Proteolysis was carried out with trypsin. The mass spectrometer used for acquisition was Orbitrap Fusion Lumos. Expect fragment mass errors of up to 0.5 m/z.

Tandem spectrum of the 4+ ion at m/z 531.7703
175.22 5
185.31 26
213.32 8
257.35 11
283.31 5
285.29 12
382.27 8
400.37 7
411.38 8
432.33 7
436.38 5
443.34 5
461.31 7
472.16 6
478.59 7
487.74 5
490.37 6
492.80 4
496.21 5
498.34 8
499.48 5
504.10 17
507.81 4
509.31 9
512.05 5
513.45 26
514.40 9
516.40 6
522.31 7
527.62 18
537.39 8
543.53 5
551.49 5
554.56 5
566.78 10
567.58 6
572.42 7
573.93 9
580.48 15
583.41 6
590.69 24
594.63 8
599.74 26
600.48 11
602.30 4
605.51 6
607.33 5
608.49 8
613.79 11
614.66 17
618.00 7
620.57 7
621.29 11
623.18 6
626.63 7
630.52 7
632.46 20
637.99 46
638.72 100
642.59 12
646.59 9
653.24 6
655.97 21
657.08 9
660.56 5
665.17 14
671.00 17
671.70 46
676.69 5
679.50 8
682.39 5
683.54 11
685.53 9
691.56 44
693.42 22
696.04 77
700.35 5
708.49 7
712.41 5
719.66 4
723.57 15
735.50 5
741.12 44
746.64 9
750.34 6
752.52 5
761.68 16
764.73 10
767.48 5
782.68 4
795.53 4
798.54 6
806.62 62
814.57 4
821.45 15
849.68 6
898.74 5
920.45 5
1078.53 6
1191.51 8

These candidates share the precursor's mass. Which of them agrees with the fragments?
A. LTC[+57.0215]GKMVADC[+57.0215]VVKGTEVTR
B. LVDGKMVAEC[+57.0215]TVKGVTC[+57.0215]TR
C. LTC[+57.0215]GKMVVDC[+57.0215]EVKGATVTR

Which one? B, LVDGKMVAEC[+57.0215]TVKGVTC[+57.0215]TR.

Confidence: confident
Marked peaks:
y1: 175.22
a2: 185.31
b2: 213.32
b5++: 257.35
y3: 436.38
b5: 513.45
b5 13C: 514.40
precursor-H2O++++: 527.62
y4: 537.39
y17+++: 637.99
y11++: 655.97
y12++: 691.56
y6: 693.42
y13++: 741.12
y14++: 806.62
b8: 814.57
y7: 821.45
y8: 920.45